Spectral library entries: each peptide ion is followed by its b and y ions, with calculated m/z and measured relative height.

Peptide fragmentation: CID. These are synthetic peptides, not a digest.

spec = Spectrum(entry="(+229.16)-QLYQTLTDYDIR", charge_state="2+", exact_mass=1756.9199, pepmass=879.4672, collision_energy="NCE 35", mass=np.array([288.203, 358.229, 403.230, 471.313, 562.783, 566.293, 634.376, 681.320, 700.856, 762.435, 782.368, 863.482, 895.452, 976.567, 996.500, 1077.614, 1124.558, 1192.641, 1287.622, 1355.704, 1400.706, 1470.731, 1583.815]), y=np.array([70, 17, 2, 19, 10, 54, 18, 7, 2, 16, 13, 17, 9, 18, 11, 4, 8, 76, 21, 5, 17, 100, 9]), label=["y2", "b1", "y3", "b2", "y9²⁺", "y4", "b3", "y5", "y11²⁺", "b4", "y6", "b5", "y7", "b6", "y8", "b7", "y9", "b8", "y10", "b9", "y11", "b10", "b11"])

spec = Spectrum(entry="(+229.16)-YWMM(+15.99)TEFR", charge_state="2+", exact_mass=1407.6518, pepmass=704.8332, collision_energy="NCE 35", mass=np.array([322.187, 393.234, 451.230, 552.278, 579.313, 710.353, 830.354, 857.389, 958.436, 1016.433, 1087.479, 1234.547]), y=np.array([100, 17, 2, 6, 12, 9, 6, 9, 4, 15, 57, 8]), label=["y2", "b1", "y3", "y4", "b2", "b3", "y6", "b4", "b5", "y7", "b6", "b7"])

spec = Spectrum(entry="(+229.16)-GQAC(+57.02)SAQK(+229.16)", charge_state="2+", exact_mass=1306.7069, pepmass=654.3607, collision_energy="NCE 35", mass=np.array([287.192, 376.276, 411.721, 415.250, 447.239, 486.287, 504.334, 511.269, 575.371, 646.318, 662.403, 733.350, 804.387, 822.434, 893.471, 932.446, 1021.530]), y=np.array([22, 35, 4, 37, 6, 28, 23, 8, 100, 6, 22, 33, 37, 46, 42, 38, 10]), label=["b1", "y1", "y5²⁺", "b2", "y6²⁺", "b3", "y2", "y7²⁺", "y3", "b4", "y4", "b5", "b6", "y5", "y6", "b7", "y7"])

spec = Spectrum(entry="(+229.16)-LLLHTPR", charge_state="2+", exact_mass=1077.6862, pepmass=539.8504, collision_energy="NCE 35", mass=np.array([175.119, 255.643, 272.172, 343.254, 353.744, 373.219, 404.268, 452.795, 456.338, 510.278, 569.422, 623.362, 706.481, 736.446, 807.529, 904.582]), y=np.array([22, 26, 26, 65, 9, 17, 17, 30, 65, 61, 83, 48, 52, 100, 57, 30]), label=["y1", "y4²⁺", "y2", "b1", "b4²⁺", "y3", "b5²⁺", "b6²⁺", "b2", "y4", "b3", "y5", "b4", "y6", "b5", "b6"])

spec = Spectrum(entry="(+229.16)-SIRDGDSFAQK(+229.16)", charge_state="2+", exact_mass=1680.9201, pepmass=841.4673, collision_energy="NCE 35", mass=np.array([317.202, 376.276, 430.286, 504.334, 575.371, 586.387, 626.828, 653.833, 683.370, 701.414, 722.440, 758.436, 809.472, 873.463, 924.499, 960.495, 981.520, 1096.547, 1107.563, 1178.600, 1252.648, 1306.659]), y=np.array([1, 9, 3, 4, 5, 5, 1, 4, 3, 23, 3, 2, 100, 76, 2, 2, 26, 8, 2, 4, 1, 7]), label=["b1", "y1", "b2", "y2", "y3", "b3", "y9²⁺", "b10²⁺", "y10²⁺", "b4", "y4", "b5", "y5", "b6", "y6", "b7", "y7", "y8", "b8", "b9", "y9", "b10"])

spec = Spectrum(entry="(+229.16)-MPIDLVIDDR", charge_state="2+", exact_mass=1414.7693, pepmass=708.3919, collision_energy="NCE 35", mass=np.array([290.146, 361.211, 405.173, 458.263, 518.257, 571.348, 617.325, 686.374, 730.409, 799.459, 845.436, 898.527, 958.520, 1011.611, 1055.573, 1126.638, 1241.665]), y=np.array([62, 46, 3, 2, 3, 5, 3, 94, 79, 12, 5, 20, 3, 12, 100, 100, 34]), label=["y2", "b1", "y3", "b2", "y4", "b3", "y5", "b4", "y6", "b5", "y7", "b6", "y8", "b7", "y9", "b8", "b9"])

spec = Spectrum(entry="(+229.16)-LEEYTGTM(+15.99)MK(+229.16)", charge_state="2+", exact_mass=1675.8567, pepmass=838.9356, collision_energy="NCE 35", mass=np.array([343.254, 376.276, 472.297, 507.316, 601.339, 603.291, 654.352, 667.812, 755.399, 764.403, 812.421, 865.450, 913.468, 922.472, 1023.520, 1076.532, 1170.555, 1205.574, 1301.595, 1334.617]), y=np.array([34, 47, 61, 37, 100, 7, 15, 2, 16, 82, 39, 36, 52, 12, 22, 59, 15, 47, 23, 37]), label=["b1", "y1", "b2", "y2", "b3", "y8²⁺", "y3", "y9²⁺", "y4", "b4", "y5", "b5", "y6", "b6", "b7", "y7", "b8", "y8", "b9", "y9"])

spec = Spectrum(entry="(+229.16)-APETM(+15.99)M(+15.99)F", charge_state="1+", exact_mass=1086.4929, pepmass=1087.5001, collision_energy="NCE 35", mass=np.array([460.157, 527.303, 561.205, 628.350, 775.386, 787.300, 922.421]), y=np.array([1, 17, 5, 10, 14, 100, 14]), label=["y3", "b3", "y4", "b4", "b5", "y6", "b6"])

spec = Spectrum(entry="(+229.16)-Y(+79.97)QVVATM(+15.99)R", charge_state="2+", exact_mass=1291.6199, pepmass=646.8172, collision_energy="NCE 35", mass=np.array([322.154, 423.202, 473.200, 494.239, 593.308, 601.258, 692.376, 700.327, 799.395, 820.435, 870.432, 971.480, 1118.516]), y=np.array([3, 20, 7, 43, 21, 15, 6, 24, 100, 7, 51, 5, 9]), label=["y2", "y3", "b1", "y4", "y5", "b2", "y6", "b3", "b4", "y7", "b5", "b6", "b7"])

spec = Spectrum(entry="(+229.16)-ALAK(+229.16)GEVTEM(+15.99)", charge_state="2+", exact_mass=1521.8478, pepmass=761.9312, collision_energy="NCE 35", mass=np.array([301.207, 396.144, 414.291, 450.308, 485.328, 514.829, 564.363, 614.887, 679.408, 681.276, 842.586, 899.608, 1028.651, 1038.534, 1109.571, 1127.719, 1222.655, 1228.767, 1357.809]), y=np.array([5, 2, 6, 2, 5, 33, 30, 26, 100, 2, 6, 1, 5, 4, 5, 7, 4, 3, 1]), label=["b1", "y3", "b2", "b5²⁺", "b3", "b6²⁺", "b7²⁺", "b8²⁺", "b9²⁺", "y6", "b4", "b5", "b6", "y7", "y8", "b7", "y9", "b8", "b9"])

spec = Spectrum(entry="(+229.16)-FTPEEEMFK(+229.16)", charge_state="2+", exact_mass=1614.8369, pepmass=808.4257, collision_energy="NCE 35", mass=np.array([376.276, 377.239, 478.286, 523.344, 569.786, 620.310, 654.385, 704.382, 783.427, 833.424, 912.470, 962.467, 1041.512, 1093.507, 1138.565, 1239.613, 1240.576]), y=np.array([21, 36, 40, 15, 2, 2, 29, 20, 20, 14, 17, 21, 5, 11, 100, 31, 27]), label=["y1", "b1", "b2", "y2", "y7²⁺", "y8²⁺", "y3", "b4", "y4", "b5", "y5", "b6", "y6", "b7", "y7", "y8", "b8"])

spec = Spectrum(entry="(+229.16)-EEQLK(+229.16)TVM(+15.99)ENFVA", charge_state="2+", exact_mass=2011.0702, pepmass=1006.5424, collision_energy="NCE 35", mass=np.array([488.255, 594.355, 616.314, 642.347, 643.890, 698.889, 717.407, 726.313, 729.398, 762.918, 781.929, 825.381, 838.950, 912.484, 926.429, 962.018, 1086.656, 1187.704, 1283.687, 1286.772, 1396.771]), y=np.array([2, 1, 2, 1, 5, 7, 4, 2, 3, 2, 4, 2, 8, 31, 12, 100, 2, 2, 2, 2, 2]), label=["b2", "b6²⁺", "b3", "y9²⁺", "b7²⁺", "y10²⁺", "b8²⁺", "y6", "b4", "y11²⁺", "b9²⁺", "y7", "b10²⁺", "b11²⁺", "y8", "b12²⁺", "b5", "b6", "y9", "b7", "y10"])

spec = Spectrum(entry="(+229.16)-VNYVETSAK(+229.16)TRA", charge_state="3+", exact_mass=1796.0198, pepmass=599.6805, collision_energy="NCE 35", mass=np.array([329.239, 443.282, 482.293, 546.814, 606.345, 704.462, 705.413, 725.919, 734.901, 775.499, 776.443, 834.456]), y=np.array([7, 20, 100, 20, 20, 7, 27, 27, 47, 13, 27, 40]), label=["b1", "b2", "y7²⁺", "y8²⁺", "b3", "y4", "b4", "b9²⁺", "y11²⁺", "y5", "b10²⁺", "b5"])